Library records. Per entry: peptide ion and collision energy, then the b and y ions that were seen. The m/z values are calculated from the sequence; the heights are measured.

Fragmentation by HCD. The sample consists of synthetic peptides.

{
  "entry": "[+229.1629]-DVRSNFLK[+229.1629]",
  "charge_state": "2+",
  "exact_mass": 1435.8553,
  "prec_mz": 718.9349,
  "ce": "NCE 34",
  "Mz": [546.840, 376.276, 345.197, 837.503, 489.360, 1092.673, 636.428, 444.266, 750.471, 600.367, 497.306, 1061.594, 687.399, 801.442, 948.510, 344.203],
  "height": [100, 27, 22, 16, 11, 9, 7, 6, 6, 5, 4, 4, 3, 3, 3, 1],
  "ion": ["y7 2+", "y1", "b1", "y5", "y2", "y7", "y3", "b2", "y4", "b3", "y6 2+", "b7", "b4", "b5", "b6", "b4 2+"]
}

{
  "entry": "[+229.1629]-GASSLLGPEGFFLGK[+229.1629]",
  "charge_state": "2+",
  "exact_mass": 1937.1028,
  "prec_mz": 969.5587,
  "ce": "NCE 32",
  "Mz": [758.461, 1180.656, 645.377, 815.482, 433.297, 1123.635, 532.293, 897.540, 1293.740, 546.381, 693.450, 376.276, 1041.578, 445.261, 358.229, 1245.668, 1392.736, 1505.820, 1098.599, 840.518, 1580.889, 287.192, 1406.824, 1493.857, 1026.582, 1562.842, 647.374, 562.321, 912.535, 1651.926],
  "height": [100, 89, 84, 56, 55, 45, 41, 34, 34, 30, 25, 22, 19, 17, 16, 13, 12, 11, 10, 9, 9, 8, 7, 7, 6, 4, 3, 2, 2, 2],
  "ion": ["b6", "y9", "b5", "b7", "y2", "y8", "b4", "y6", "y10", "y3", "y4", "y1", "b9", "b3", "b2", "b11", "b12", "b13", "b10", "y5", "y13", "b1", "y11", "y12", "y7", "b14", "y10 2+", "y8 2+", "b8", "y14"]
}

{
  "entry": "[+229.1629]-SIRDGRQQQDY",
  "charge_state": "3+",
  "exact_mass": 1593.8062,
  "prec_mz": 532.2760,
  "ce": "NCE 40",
  "Mz": [351.211, 894.406, 293.697, 182.081, 430.286, 521.801, 585.831, 317.202, 297.108, 457.772, 701.414, 1009.433, 379.722],
  "height": [100, 33, 23, 13, 13, 12, 9, 8, 7, 7, 2, 2, 1],
  "ion": ["b4 2+", "y7", "b3 2+", "y1", "b2", "b7 2+", "b8 2+", "b1", "y2", "b6 2+", "b4", "y8", "b5 2+"]
}

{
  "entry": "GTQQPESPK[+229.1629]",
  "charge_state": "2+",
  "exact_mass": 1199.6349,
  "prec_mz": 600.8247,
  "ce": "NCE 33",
  "Mz": [786.456, 473.328, 560.361, 393.732, 415.194, 287.135, 689.403, 376.276, 159.076, 914.514, 728.321],
  "height": [100, 38, 20, 14, 11, 7, 6, 5, 4, 3, 1],
  "ion": ["y5", "y2", "y3", "y5 2+", "b4", "b3", "y4", "y1", "b2", "y6", "b7"]
}

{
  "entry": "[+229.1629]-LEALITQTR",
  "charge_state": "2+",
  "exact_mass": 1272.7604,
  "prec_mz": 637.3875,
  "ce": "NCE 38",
  "Mz": [656.418, 543.334, 175.119, 472.297, 769.502, 343.254, 931.521, 802.478, 870.550, 505.273, 618.357, 731.441, 276.167, 404.225, 998.608],
  "height": [100, 53, 52, 45, 45, 38, 35, 32, 15, 14, 13, 11, 9, 6, 5],
  "ion": ["b4", "b3", "y1", "b2", "b5", "b1", "y8", "y7", "b6", "y4", "y5", "y6", "y2", "y3", "b7"]
}

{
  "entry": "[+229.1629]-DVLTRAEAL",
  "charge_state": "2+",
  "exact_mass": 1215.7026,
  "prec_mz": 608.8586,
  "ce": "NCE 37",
  "Mz": [507.793, 872.520, 345.197, 557.350, 407.753, 543.311, 203.139, 658.397, 444.266, 773.452, 132.102, 443.271, 660.367],
  "height": [100, 87, 84, 75, 49, 38, 36, 33, 31, 26, 25, 18, 16],
  "ion": ["b7 2+", "y8", "b1", "b3", "b5 2+", "b8 2+", "y2", "b4", "b2", "y7", "y1", "b6 2+", "y6"]
}

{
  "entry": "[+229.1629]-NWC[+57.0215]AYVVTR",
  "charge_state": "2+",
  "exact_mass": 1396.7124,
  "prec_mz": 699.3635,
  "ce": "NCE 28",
  "Mz": [175.119, 924.424, 344.213, 1023.492, 761.360, 1054.514, 868.435, 1122.560, 1223.608, 708.404, 530.292, 637.367, 375.235, 276.167],
  "height": [100, 74, 69, 63, 56, 53, 40, 36, 32, 27, 26, 21, 16, 11],
  "ion": ["y1", "b5", "b1", "b6", "b4", "y8", "y7", "b7", "b8", "y6", "b2", "y5", "y3", "y2"]
}

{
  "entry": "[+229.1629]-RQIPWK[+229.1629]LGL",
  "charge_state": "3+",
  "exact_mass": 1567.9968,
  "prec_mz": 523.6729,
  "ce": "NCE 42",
  "Mz": [257.669, 386.271, 132.102, 362.737, 659.465, 423.276, 193.639, 634.406, 455.777, 942.597, 189.123, 627.414, 314.211, 514.330, 910.546, 845.545, 471.802, 302.207, 690.948, 724.467],
  "height": [100, 70, 50, 50, 50, 49, 42, 39, 36, 35, 32, 31, 28, 27, 22, 20, 12, 7, 4, 4],
  "ion": ["b2 2+", "b1", "y1", "b4 2+", "y4", "y5 2+", "b1 2+", "b6 2+", "b5 2+", "y6", "y2", "b3", "b3 2+", "b2", "b5", "y5", "y6 2+", "y3", "b7 2+", "b4"]
}

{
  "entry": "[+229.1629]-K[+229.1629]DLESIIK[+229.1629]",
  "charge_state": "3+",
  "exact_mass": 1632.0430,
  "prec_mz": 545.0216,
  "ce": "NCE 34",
  "Mz": [351.731, 472.794, 516.310, 489.360, 572.853, 376.276, 689.476, 408.273, 629.395, 702.455, 931.603, 602.444, 818.518, 294.218, 944.582, 1031.614, 1046.630, 1144.698, 1257.782],
  "height": [100, 46, 38, 32, 30, 25, 23, 16, 16, 14, 13, 10, 8, 5, 2, 2, 1, 1, 1],
  "ion": ["b2 2+", "b4 2+", "b5 2+", "y2", "b6 2+", "y1", "y4", "b3 2+", "b7 2+", "b2", "y6", "y3", "y5", "b1 2+", "b4", "b5", "y7", "b6", "b7"]
}

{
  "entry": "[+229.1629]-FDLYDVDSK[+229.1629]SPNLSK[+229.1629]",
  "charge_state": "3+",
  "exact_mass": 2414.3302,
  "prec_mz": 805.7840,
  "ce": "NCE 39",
  "Mz": [492.266, 659.908, 787.488, 883.440, 463.308, 376.276, 377.239, 605.350, 766.956, 1097.535, 874.520, 576.392, 768.413, 771.416, 814.932, 717.422, 920.480, 962.543, 690.435, 906.001, 982.508, 616.392, 824.470, 977.022, 1020.057, 1184.567],
  "height": [100, 51, 43, 39, 34, 31, 25, 24, 19, 19, 18, 14, 11, 9, 8, 6, 6, 6, 5, 5, 5, 4, 4, 2, 2, 2],
  "ion": ["b2", "y8 2+", "y5", "b5", "y2", "y1", "b1", "b3", "y10 2+", "b7", "y6", "y3", "b4", "b9 2+", "b10 2+", "y9 2+", "b12 2+", "y13 2+", "y4", "y12 2+", "b6", "y7 2+", "y11 2+", "b13 2+", "y14 2+", "b8"]
}

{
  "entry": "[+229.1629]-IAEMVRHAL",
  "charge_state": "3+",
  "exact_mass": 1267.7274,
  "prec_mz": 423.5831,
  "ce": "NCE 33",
  "Mz": [465.276, 533.805, 543.334, 414.291, 132.102, 569.324, 595.367, 343.254, 496.299, 203.139, 674.374, 726.408, 340.198, 773.443, 929.544, 363.708, 926.488, 855.451, 298.187, 463.747],
  "height": [100, 70, 51, 35, 22, 21, 21, 19, 19, 14, 14, 10, 6, 6, 6, 4, 4, 2, 1, 1],
  "ion": ["b6 2+", "b7 2+", "b3", "b2", "y1", "b8 2+", "y5", "b1", "y4", "y2", "b4", "y6", "y3", "b5", "b6", "y6 2+", "y8", "y7", "y5 2+", "y8 2+"]
}

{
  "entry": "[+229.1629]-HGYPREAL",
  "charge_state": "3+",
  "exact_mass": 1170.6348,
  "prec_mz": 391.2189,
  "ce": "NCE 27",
  "Mz": [585.336, 424.251, 520.777, 184.118, 293.171, 212.629, 367.229, 485.259, 587.314, 132.102, 294.161, 488.283, 805.420, 420.738, 748.399],
  "height": [100, 57, 25, 22, 17, 15, 13, 11, 11, 10, 7, 5, 4, 3, 3],
  "ion": ["y5", "b2", "b7 2+", "b1 2+", "y5 2+", "b2 2+", "b1", "b6 2+", "b3", "y1", "b3 2+", "y4", "y7", "b5 2+", "y6"]
}

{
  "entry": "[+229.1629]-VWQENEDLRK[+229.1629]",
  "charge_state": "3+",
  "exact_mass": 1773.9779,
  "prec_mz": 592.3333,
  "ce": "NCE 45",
  "Mz": [323.234, 329.239, 376.276, 515.318, 643.377, 645.461, 772.419, 1130.532, 723.881, 886.462, 502.290, 1243.616, 380.748, 266.692, 1003.573, 1132.616, 760.488, 1015.505, 1446.754, 630.841, 566.812],
  "height": [100, 77, 75, 41, 30, 19, 18, 16, 9, 8, 7, 7, 6, 5, 5, 5, 4, 4, 4, 3, 2],
  "ion": ["y3 2+", "b1", "y1", "b2", "b3", "y3", "b4", "b7", "y9 2+", "b5", "y6 2+", "b8", "y4 2+", "y2 2+", "y6", "y7", "y4", "b6", "y9", "y8 2+", "y7 2+"]
}